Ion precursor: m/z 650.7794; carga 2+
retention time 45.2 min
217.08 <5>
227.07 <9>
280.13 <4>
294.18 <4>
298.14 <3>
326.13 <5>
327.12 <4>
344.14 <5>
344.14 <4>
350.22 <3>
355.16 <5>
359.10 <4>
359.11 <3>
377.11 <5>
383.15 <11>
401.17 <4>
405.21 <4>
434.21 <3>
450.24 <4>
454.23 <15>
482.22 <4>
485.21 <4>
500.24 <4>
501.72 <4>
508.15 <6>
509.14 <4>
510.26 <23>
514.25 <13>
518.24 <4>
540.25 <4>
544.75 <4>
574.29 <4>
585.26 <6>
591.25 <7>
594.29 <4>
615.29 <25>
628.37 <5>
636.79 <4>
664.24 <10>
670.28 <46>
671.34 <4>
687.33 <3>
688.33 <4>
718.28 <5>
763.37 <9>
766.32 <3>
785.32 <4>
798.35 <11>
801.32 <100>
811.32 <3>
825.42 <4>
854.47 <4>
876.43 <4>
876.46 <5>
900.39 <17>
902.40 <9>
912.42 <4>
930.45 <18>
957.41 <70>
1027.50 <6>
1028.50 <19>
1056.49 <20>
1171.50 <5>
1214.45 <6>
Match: EDVGVMC[+57.0215]SEFK
Estimated confidence: 0.99
Formula: C54H85N13O20S2
Share of listed intensity explained: 55%
Cleavages seen: 8 of 10
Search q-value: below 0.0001
Precursor neutral mass: 1299.544 Da
Stretches of unproven order: S8-E9, F10-K11
Marked peaks: a2 = 217.08, b2-H2O = 227.07, y2 = 294.18, b3-H2O = 326.13, b3 = 344.14, internal-C[+57.0215]SE-H2O = 359.10, internal-C[+57.0215]SE = 377.11, b4-H2O = 383.15, y3-H2O = 405.21, b5-H2O = 482.22, b5 = 500.24, internal-MC[+57.0215]SE = 508.15, y4 = 510.26, y5 = 670.28, y6 = 801.32, y7 = 900.39, y8 = 957.41, y9 = 1056.49, y10 = 1171.50
Likely interfering peptide: C[+57.0215]IPPFAPPNC[+57.0215]K/2 at m/z 650.81, with y4 = 518.24, y5 = 615.29, y8 = 930.45, y9 = 1027.50

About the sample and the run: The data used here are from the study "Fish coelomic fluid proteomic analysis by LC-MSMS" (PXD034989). The protease here was trypsin. Acquisition instrument: timsTOF Pro.